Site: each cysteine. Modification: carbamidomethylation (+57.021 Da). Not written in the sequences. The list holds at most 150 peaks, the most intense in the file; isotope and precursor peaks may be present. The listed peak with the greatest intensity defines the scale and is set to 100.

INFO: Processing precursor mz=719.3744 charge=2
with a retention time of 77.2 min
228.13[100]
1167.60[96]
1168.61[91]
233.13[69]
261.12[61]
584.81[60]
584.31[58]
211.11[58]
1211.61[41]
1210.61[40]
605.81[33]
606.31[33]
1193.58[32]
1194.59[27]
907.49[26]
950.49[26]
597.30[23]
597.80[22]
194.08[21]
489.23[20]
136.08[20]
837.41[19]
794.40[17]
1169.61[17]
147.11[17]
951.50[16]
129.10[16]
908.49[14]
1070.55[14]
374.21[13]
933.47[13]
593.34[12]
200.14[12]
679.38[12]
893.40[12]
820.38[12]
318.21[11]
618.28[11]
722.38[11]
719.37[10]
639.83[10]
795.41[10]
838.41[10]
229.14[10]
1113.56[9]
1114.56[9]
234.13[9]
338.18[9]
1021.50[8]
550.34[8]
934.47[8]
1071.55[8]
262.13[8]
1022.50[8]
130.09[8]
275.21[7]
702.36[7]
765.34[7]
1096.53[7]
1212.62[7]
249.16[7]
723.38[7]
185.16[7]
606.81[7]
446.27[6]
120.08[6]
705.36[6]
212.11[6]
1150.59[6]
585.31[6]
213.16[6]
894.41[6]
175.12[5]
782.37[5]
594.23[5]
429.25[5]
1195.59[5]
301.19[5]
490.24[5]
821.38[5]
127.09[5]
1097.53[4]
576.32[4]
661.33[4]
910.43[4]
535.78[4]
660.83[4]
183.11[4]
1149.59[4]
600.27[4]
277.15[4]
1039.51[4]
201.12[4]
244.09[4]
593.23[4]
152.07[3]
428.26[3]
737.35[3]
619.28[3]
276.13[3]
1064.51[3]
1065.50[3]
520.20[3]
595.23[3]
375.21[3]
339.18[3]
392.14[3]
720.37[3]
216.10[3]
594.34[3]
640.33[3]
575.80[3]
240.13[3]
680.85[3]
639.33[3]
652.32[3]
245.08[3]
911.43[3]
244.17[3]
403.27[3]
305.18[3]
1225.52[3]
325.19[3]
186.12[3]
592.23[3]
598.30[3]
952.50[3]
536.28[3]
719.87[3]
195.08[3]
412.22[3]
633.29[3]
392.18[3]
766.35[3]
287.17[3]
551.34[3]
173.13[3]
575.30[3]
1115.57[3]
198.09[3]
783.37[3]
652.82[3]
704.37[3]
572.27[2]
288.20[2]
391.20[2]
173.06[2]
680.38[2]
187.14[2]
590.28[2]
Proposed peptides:
- VQPYLDEFQK(carb)K	fairly confident
Calculated mass: 1436.7300 Da
Precursor mass error: +3.0 ppm
Matched intensity: 63%
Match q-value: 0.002
From protein: Apolipoprotein A-I (APOA1, P15497)
Taxon: Bos taurus
Matched peaks: 228.13 b2; 233.13 internal PY-28; 261.12 internal PY; 584.31 b5-17; 211.11 b2-17; 1211.61 y9 M+1; 1210.61 y9; 605.81 y9^2+; 606.31 y9^2+ M+1; 1193.58 y9-17; 1194.59 y9-17 M+1; 950.49 y7; 597.30 y9-17^2+; 597.80 y9-17^2+ M+1; 489.23 internal PYLD; 136.08 immonium Y; 837.41 y6; 147.11 y1; 951.50 y7 M+1; 129.10 y1-18; 374.21 internal PYL; 933.47 y7-17; 593.34 y4; 200.14 a2; 820.38 y6-17; 318.21 y2; 618.28 internal PYLDE; 722.38 y5; 719.37 prec^2+; 838.41 y6 M+1; 229.14 b2 M+1; 1113.56 y8; 1114.56 y8 M+1; 234.13 internal PY-28 M+1; 934.47 y7-17 M+1; 262.13 internal PY M+1; 130.09 y1-17; 765.34 internal PYLDEF; 1096.53 y8-17; 1212.62 y9 M+2; 249.16 internal YL-28; 723.38 y5 M+1; 606.81 y9^2+ M+2; 446.27 y3; 120.08 immonium F; 705.36 y5-17; 212.11 b2-17 M+1; 585.31 b5-17 M+1; 429.25 y3-17; 1195.59 y9-17 M+2; 301.19 y2-17; 490.24 internal PYLD M+1; 821.38 y6-17 M+1; 1097.53 y8-17 M+1; 576.32 y4-17; 661.33 y10-17^2+; 660.83 y10-18^2+; 277.15 internal YL; 428.26 y3-18; 619.28 internal PYLDE M+1; 276.13 internal FQ; 520.20 internal DEFQ; 375.21 internal PYL M+1; 392.14 internal DEF; 720.37 prec^2+ M+2; 594.34 y4 M+1; 245.08 internal DE; 325.19 b3; 598.30 y9-17^2+ M+2; 952.50 y7 M+2; 719.87 prec^2+ M+1; 392.18 internal YLD; 766.35 internal PYLDEF M+1; 1115.57 y8 M+2; 704.37 y5-18

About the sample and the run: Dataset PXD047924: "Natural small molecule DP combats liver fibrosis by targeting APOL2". In terms of species, the sample is from Homo sapiens. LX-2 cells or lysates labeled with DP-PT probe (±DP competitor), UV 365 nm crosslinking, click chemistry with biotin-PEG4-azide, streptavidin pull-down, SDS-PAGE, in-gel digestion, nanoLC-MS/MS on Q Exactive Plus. Recorded for this sample: strain: LX-2; material: hepatic stellate cells (live-cell labeling); comparison: 20 µM DP-PT probe versus 20 µM DP-PT probe plus 100 µM DP. The proteins underwent trypsin digestion. Precursors were fragmented using HCD.